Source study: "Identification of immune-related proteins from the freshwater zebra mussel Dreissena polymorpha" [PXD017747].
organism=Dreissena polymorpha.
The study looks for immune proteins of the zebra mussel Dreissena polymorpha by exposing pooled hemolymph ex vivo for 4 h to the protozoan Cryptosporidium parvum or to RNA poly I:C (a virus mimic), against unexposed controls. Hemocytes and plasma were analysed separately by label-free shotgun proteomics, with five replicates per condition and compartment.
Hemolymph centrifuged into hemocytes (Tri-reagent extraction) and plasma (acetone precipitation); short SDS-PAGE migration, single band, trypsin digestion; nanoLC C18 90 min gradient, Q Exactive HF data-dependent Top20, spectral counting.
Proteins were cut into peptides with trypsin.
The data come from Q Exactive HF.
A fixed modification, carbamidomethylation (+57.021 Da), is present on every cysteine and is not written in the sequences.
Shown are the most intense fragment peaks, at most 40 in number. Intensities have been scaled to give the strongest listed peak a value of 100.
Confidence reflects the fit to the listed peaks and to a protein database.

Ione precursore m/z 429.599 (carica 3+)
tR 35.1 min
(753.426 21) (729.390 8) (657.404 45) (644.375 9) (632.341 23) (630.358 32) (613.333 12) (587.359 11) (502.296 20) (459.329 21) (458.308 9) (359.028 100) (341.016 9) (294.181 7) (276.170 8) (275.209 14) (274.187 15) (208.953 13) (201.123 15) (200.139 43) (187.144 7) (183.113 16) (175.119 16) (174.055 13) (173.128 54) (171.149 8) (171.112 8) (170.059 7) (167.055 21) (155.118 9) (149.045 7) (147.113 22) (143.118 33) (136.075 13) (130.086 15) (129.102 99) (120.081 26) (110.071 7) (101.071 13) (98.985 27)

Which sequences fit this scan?
GLFKGEPVAIKK
Assignment confidence: 99%

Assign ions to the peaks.
120.081 = imm(F), 129.102 = y1-H2O, 130.086 = y1-NH3, 143.118 = a2, 147.113 = y1, 171.112 = b2, 275.209 = y2, 459.329 = y4, 632.341 = b6, 729.390 = b7